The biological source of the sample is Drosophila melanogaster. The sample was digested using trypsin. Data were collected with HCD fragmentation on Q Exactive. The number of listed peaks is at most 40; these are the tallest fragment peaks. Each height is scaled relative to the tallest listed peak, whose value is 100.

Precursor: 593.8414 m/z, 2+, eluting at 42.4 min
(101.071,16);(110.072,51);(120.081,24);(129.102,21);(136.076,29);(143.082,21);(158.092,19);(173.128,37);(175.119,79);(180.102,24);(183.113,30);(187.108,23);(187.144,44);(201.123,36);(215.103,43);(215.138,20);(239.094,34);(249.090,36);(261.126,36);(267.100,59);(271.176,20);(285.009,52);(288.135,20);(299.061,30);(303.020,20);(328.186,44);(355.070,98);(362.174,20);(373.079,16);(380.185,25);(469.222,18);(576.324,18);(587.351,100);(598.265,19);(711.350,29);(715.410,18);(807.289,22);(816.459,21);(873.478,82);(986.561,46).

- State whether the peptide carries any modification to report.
  No.

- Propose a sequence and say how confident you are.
  VTLGTQPTTLR [0.99]

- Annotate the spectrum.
  101.07 imm Q; 158.09 y1-17; 173.13 a2; 175.12 y1; 183.11 b2-18; 201.12 b2; 271.18 y2-17; 587.35 y5; 715.41 y6; 816.46 y7; 873.48 y8; 986.56 y9

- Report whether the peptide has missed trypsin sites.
  The peptide contains none.

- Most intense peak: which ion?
  m/z 587.351 = y5; the last 5 residues (PTTLR), charge 1+.